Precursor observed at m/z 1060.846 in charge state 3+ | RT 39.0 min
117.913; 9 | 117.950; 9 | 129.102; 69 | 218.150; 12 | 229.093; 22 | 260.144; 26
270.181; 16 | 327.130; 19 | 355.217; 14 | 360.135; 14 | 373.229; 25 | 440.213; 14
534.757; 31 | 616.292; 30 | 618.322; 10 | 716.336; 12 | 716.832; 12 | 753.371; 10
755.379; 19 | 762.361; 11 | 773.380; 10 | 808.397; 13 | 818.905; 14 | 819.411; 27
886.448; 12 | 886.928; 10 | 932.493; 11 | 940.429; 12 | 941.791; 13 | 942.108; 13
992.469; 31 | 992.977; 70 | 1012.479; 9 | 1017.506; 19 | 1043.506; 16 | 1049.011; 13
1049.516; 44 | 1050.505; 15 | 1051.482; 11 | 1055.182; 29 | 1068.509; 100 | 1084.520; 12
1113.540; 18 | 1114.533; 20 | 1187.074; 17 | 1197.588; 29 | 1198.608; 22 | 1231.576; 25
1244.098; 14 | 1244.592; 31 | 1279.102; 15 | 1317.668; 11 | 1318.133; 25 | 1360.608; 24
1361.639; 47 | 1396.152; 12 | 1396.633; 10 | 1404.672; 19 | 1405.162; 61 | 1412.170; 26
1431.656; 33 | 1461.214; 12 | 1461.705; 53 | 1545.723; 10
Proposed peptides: {"MKLSSFNFELPDNLLAEYPSEHRDEAK": "90%"}
Molecular formula: C141H214N36O46S
Calculated mass: 3179.5234 Da
Intensity explained: 67%
Bond coverage: 17 of 26
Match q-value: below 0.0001
Protein: S-adenosylmethionine:tRNA ribosyltransferase-isomerase (queA, F0RDQ5)
Measured neutral mass: 3179.516 Da
Peak annotations: y1-H2O 129.102; y2 218.150; b2 260.144; int. PDN 327.130; b3-H2O 355.217; b3 373.229; int. LPDN 440.213; y9 2+ 534.757; y10 2+ 616.292; y5 618.322; y12 2+ 716.336; y12 2+ M+1 716.832; b13-H2O 2+ 753.371; y6 755.379; b13 2+ 762.361; b7 808.397; b14 2+ 818.905; b14 2+ M+1 819.411; y15 2+ 886.448; y17 2+ 992.469; y17 2+ M+1 992.977; y18 2+ 1049.011; y9-H2O 1050.505; y9-NH3 1051.482; prec-NH3 3+ 1055.182; y9 1068.509; b9 1084.520; y19 2+ 1113.540; y20 2+ 1187.074; b10 1197.588; y10 1231.576; y21 2+ 1244.098; y21 2+ M+1 1244.592; y11 1360.608; y24-NH3 2+ 1396.152; y24 2+ 1404.672; y24 2+ M+1 1405.162; y12 1431.656; y25 2+ 1461.214

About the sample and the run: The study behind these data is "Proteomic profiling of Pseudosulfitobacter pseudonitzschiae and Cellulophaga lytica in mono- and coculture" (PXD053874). The study's record names Cellulophaga lytica and Pseudosulfitobacter pseudonitzschiae. Cells harvested from RMAR agar plates, lysed in SDS/DTT buffer by sonication, digested using protein aggregation capture on microparticles; nano-LC (nLC1000) Orbitrap Exploris 480 data-dependent MS/MS, label-free quantification with MaxQuant. Recorded for this sample: material: cells from agar colonies; medium: RMAR agar (1.2% agar). enzyme=trypsin. Precursors were fragmented using HCD; instrument: Orbitrap Exploris 480.